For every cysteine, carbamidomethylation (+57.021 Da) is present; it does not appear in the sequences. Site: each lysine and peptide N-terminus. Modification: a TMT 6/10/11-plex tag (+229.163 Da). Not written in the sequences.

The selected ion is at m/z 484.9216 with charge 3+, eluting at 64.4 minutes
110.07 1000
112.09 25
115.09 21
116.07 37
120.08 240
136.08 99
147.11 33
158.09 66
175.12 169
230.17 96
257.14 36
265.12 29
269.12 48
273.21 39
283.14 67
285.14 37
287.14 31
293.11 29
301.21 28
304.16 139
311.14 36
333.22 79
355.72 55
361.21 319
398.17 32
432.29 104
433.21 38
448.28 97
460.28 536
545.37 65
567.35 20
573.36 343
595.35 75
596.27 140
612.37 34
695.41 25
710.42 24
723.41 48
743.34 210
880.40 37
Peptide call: MVIHFYEER
Confidence in the match: 99%
PTMs: only the fixed ones
Elemental formula: C64[13C]4H102N15[15N]O17S
Theoretical neutral mass: 1451.7434 Da
Bonds covered: 8 of 8
From protein: Heterochromatin protein 1 (Su(var)205, P05205)
Protein positions: 189-197
Taxon: Drosophila melanogaster
Neutral mass: 1451.743 Da
Order not fixed by the main ion series: none
Peak annotations:
immonium H: 110.07
immonium R-NH3: 112.09
immonium F: 120.08
immonium Y: 136.08
y1-NH3+: 158.09
y1+: 175.12
cleaved tag: 230.17
int. HF-CO: 257.14
int. YE-CO: 265.12
int. FY-CO: 283.14
int. HF: 285.14
y2-NH3+: 287.14
int. YE: 293.11
y2+: 304.16
int. FY: 311.14
a1+: 333.22
b4++: 355.72
b1+: 361.21
a2+: 432.29
y3+: 433.21
b2+: 460.28
a3+: 545.37
b3+: 573.36
y4+: 596.27
b4+: 710.42
y5+: 743.34
y6+: 880.40

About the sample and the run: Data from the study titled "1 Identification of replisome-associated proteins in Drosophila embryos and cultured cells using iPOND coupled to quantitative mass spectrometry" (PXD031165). Material from Drosophila melanogaster was analysed. Recorded for this sample: extract: iPOND streptavidin pull-down of EdU-labelled nascent chromatin; multiplexed conditions: EdU pulse and thymidine chase replicates. enzyme=trypsin. Frag. method: HCD.